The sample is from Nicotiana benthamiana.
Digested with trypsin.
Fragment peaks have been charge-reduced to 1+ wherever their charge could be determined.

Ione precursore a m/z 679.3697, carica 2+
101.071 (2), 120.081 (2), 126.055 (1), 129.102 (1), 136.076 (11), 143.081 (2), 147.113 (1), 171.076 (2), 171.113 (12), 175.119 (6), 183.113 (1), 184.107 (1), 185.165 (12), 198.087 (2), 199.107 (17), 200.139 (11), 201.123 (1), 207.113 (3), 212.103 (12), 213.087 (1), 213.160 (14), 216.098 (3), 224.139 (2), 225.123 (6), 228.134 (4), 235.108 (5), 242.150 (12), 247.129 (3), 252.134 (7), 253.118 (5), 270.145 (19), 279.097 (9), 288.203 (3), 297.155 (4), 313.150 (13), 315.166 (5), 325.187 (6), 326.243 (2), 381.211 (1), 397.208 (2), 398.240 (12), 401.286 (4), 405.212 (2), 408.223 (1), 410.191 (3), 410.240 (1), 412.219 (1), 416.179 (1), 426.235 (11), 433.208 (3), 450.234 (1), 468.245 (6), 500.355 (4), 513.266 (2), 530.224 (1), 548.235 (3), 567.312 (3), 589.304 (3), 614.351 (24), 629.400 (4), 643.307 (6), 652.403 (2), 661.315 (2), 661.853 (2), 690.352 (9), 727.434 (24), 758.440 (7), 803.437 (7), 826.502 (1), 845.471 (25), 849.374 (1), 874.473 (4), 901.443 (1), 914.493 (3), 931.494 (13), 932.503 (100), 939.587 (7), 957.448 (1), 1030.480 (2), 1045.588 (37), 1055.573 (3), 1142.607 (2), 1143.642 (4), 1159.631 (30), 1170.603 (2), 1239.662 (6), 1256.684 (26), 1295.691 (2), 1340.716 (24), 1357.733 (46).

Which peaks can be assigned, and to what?
y1 +R at 175.119, y2 +L at 288.203, y3 +I at 401.286, y4 +V at 500.355, y5 +E at 629.400, y6 +E at 758.440, y7 +S at 845.471, y8 +S at 932.503, y9 +I at 1045.588, y10 +N at 1159.631, y11 +P at 1256.684, b2 +TP at 199.107, b3 +N at 313.150, b4 +I at 426.235, b5 +S at 513.266, b9 at 957.448, y8-H2O at 914.493, y10-NH3 at 1142.607, y11-NH3 at 1239.662, b4-H2O at 408.223, a2 at 171.113, a4 at 398.240, p at 1357.733, int. IS-H2O at 183.113, int. PN-CO at 184.107, int. VI-CO at 185.165, int. NI-CO at 200.139, int. IS at 201.123, int. PN at 212.103, int. VI at 213.160, int. NI at 228.134, int. NIS-H2O at 297.155, int. NIS at 315.166, int. PNI at 325.187, int. VIL at 326.243, int. PNIS at 412.219

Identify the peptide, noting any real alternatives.
TPNISSEEVILR
Estimated probability: 99%